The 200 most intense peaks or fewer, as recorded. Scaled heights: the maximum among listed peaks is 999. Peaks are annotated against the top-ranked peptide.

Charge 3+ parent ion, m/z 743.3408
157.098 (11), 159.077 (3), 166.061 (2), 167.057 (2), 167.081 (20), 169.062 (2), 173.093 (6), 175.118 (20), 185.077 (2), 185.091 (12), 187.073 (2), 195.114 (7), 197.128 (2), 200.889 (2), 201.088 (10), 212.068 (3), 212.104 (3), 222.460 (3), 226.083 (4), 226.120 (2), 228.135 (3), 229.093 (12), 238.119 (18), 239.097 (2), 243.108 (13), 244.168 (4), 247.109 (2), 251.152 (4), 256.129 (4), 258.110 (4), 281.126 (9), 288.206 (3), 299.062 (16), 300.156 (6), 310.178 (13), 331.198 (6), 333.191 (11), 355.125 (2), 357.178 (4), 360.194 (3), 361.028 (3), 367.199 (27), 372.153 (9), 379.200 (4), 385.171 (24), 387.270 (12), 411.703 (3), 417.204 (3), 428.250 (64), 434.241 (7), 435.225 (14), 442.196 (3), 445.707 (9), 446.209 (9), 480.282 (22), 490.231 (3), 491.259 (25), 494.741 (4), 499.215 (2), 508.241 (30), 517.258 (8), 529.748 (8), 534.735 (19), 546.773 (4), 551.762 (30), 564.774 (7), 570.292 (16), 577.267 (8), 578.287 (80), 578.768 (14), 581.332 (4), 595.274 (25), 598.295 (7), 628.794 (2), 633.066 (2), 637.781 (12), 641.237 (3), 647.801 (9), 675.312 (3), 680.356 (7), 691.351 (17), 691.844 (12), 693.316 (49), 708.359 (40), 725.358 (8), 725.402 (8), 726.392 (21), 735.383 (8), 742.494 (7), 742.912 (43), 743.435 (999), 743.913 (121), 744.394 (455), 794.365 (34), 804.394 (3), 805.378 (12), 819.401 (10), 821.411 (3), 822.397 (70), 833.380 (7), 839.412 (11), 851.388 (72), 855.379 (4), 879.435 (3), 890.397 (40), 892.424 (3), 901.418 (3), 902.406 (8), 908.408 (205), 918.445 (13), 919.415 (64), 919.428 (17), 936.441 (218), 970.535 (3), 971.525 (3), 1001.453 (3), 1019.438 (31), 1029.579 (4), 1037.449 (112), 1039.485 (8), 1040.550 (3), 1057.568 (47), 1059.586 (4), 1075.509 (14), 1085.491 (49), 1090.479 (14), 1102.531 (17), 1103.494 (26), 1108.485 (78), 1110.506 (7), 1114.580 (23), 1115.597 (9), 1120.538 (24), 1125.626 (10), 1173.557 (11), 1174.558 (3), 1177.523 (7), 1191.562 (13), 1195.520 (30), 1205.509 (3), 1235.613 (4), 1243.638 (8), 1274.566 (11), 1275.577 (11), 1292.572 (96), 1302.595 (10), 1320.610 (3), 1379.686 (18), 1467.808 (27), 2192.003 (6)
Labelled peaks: 936.441 b9, 908.408 y10, 1037.449 y11, 1292.572 y14, 578.287 y6, 1108.485 y12, 851.388 y9, 822.397 b8, 919.415 b9-NH3, 693.316 y7, 708.359 b7, 890.397 y10-H2O, 794.365 y8, 1019.438 y11-H2O, 508.241 b5, 1195.520 y13, 1103.494 b11-NH3, 595.274 b6, 491.259 y5, 385.171 int(PSAE), 1120.538 b11, 167.081 int(PS-H2O), 175.118 y1, 238.119 int(PSA-H2O), 1102.531 b11-H2O, 1090.479 y12-H2O, 918.445 b9-H2O, 1191.562 b12, 637.781 y14-H2O^2, 229.093 int(NN), 185.091 int(PS), 805.378 b8-NH3, 1173.557 b12-H2O, 1275.577 y14-H2O iso1, 157.098 int(PS-CO), 333.191 y3, 1274.566 y14-H2O, 1302.595 b13-H2O, 201.088 int(AE), 446.209 y10-H2O^2 iso1, 445.707 y10-H2O^2, 577.267 b6-H2O, 1177.523 y13-H2O, 833.380 y9-H2O, 434.241 y4, 195.114 b2, 173.093 int(AE-CO), 256.129 int(PSA), 379.200 b4, 258.110 int(AEG), 1174.558 b12-H2O iso1, 212.104 int(NP), 228.135 int(IN), 417.204 y4-NH3, 159.077 int(SA), 675.312 y7-H2O, 1320.610 b13, 490.231 b5-H2O, 804.394 b8-H2O, 442.196 int(PSAEG), 499.215 int(PSAEGG), 187.073 int(EG), 169.062 int(EG-H2O)
Sequences that fit:
1. PPPSESINNPSAEGGTDSGTGTR, near certain
Modifications: none; Molecular formula: C89H142N28O39; Neutral mass: 2227.001 Da; Stretches of unproven order: P3-S4, G21-T22

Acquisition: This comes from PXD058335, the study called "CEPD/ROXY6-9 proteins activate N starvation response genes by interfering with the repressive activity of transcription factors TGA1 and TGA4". This sample is of Arabidopsis thaliana origin. Proximity labeling (TurboID) was used to identify proteins near the glutaredoxin-like protein ROXY9/CEPD in Arabidopsis roots, to understand how CEPDs activate nitrogen starvation response genes through TGA1/TGA4 transcription factors. Roots from UBQ10:HA2-TurboID-ROXY9 lines (cepd quadruple mutant background) and a UBQ10:HA2-TurboID control line, grown under full-nutrition or full-to-low nitrogen transfer regimes, were biotin-labeled in 4 independent experiments. Sample details: strain: Col-0; material: root; treatment: biotin 150 µM, 1 h; extract: streptavidin pull-down of biotinylated proteins. The enzyme used for digestion was trypsin. Mass spectrometer: Q Exactive HF. Processing: isotope clusters collapsed and converted to charge 1; other peaks left as measured.